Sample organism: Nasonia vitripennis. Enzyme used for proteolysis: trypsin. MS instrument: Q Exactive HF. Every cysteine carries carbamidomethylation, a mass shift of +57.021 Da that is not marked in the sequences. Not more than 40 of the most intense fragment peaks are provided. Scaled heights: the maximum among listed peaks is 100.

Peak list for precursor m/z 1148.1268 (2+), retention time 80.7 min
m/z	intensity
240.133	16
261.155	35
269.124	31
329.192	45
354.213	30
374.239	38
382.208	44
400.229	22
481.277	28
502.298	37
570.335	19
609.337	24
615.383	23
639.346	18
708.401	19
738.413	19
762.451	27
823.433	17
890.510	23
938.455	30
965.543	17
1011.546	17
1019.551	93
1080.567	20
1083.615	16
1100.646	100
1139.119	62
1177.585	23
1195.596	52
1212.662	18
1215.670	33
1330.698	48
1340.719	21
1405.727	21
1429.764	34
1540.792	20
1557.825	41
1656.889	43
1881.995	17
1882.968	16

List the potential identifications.
1. EKPGNIVQVDDPIQFLQLNK | 0.99

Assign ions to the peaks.
1100.646 [y(9)] | 1019.551 [y(18)^2] | 1139.119 [precursor-H2O^2] | 1195.596 [b(11)] | 1330.698 [y(11)] | 382.208 [internal-PGNI] | 1656.889 [y(14)] | 1557.825 [y(13)] | 374.239 [y(3)] | 502.298 [y(4)] | 261.155 [y(2)] | 1429.764 [y(12)] | 1215.670 [y(10)] | 269.124 [internal-PGN] | 481.277 [internal-PGNIV] | 762.451 [y(6)] | 609.337 [internal-PGNIVQ] | 1177.585 [b(11)-H2O] | 615.383 [y(5)] | 890.510 [y(7)] | 1405.727 [b(13)] | 1540.792 [y(13)-NH3] | 1080.567 [b(10)] | 738.413 [b(7)] | 639.346 [b(6)] | 965.543 [b(9)] | 240.133 [b(2)-H2O]

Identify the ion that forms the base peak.
The ion at m/z 1100.646 is y(9), corresponding to the last 9 residues (PIQFLQLNK), charge 1+.

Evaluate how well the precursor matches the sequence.
Using the theoretical m/z of 1148.1208, one obtains an error of +5.2 ppm.